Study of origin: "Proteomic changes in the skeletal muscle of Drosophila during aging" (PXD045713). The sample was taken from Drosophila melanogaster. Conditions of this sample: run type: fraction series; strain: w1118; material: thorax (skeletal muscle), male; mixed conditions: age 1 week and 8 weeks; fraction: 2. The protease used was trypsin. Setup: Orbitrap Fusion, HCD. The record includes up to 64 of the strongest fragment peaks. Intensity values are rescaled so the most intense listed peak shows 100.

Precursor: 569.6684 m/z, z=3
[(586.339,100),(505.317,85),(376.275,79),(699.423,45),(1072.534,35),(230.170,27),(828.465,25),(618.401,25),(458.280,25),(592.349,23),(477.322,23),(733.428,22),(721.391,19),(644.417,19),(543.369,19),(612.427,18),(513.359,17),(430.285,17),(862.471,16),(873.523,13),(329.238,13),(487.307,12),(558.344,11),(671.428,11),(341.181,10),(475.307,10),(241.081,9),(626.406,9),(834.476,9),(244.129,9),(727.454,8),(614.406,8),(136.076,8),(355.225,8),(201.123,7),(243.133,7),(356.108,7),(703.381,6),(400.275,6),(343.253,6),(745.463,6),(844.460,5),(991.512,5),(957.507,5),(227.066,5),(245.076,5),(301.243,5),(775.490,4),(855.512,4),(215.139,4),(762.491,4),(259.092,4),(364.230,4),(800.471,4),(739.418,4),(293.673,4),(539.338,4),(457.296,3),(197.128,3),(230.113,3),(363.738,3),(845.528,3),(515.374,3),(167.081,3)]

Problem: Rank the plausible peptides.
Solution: [TMT6plex]-ISLTTQLEDTK[TMT6plex], secure, 99%

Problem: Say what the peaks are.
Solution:
- y1, 376.275
- y2, 477.322
- y3, 592.349
- y4, 721.391
- y5, 834.476
- b1, 343.253
- b2, 430.285
- b3, 543.369
- b4, 644.417
- b5, 745.463
- b6, 873.523
- y4-H2O, 703.381
- b4-H2O, 626.406
- b5-H2O, 727.454
- b6-H2O, 855.512
- a3, 515.374
- a6, 845.528
- whole tag, 230.170

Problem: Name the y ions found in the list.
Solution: y1, y2, y3, y4 and y5.

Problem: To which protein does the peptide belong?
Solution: Myosin heavy chain, muscle (Mhc, P05661), residues 1305 to 1315 (other genes whose proteins hold it: 1).